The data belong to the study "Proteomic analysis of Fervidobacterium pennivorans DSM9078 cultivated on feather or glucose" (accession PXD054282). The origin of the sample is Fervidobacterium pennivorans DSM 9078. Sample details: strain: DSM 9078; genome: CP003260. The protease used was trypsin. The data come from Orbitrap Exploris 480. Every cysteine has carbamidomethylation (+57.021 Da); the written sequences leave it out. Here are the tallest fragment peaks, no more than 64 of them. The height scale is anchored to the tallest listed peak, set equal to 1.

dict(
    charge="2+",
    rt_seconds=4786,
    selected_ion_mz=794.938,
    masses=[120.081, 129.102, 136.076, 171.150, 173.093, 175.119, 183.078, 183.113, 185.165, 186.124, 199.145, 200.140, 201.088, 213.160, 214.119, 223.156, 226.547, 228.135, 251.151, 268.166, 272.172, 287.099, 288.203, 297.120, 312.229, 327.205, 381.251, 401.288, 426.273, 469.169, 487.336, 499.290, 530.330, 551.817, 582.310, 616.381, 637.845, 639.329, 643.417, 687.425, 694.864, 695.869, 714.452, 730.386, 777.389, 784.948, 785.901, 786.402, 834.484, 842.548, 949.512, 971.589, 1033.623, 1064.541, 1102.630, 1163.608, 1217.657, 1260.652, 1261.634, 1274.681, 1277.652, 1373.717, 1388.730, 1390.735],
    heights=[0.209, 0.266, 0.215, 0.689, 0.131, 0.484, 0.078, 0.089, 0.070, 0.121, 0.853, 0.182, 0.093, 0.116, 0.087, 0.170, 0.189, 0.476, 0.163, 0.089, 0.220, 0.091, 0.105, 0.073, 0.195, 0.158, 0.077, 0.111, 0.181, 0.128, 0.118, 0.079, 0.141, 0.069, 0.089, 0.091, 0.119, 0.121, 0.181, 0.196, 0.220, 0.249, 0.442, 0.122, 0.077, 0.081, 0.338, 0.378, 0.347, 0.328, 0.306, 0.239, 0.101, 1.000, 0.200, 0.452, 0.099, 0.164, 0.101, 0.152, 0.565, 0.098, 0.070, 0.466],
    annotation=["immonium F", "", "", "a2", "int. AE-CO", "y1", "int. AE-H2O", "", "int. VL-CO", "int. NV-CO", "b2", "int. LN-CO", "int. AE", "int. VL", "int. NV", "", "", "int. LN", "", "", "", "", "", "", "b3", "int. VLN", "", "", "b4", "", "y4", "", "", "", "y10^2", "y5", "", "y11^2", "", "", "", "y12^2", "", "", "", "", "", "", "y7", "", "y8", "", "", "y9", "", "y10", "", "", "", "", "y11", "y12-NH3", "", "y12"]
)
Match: VVLNVDDFAEALKR
ID confidence: 0.99
Molecular formula: C71H117N19O22; Monoisotopic mass: 1587.8621 Da; Matched intensity: 58%; Bond coverage: 9 of 13; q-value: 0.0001; Protein match: Beta sliding clamp (Ferpe_1608, H9UDS4); Residues: 257-270; Taxon: Fervidobacterium pennivorans; Observed mass: 1587.861 Da; Order not shown by the fragments: F8-A9, A11-K13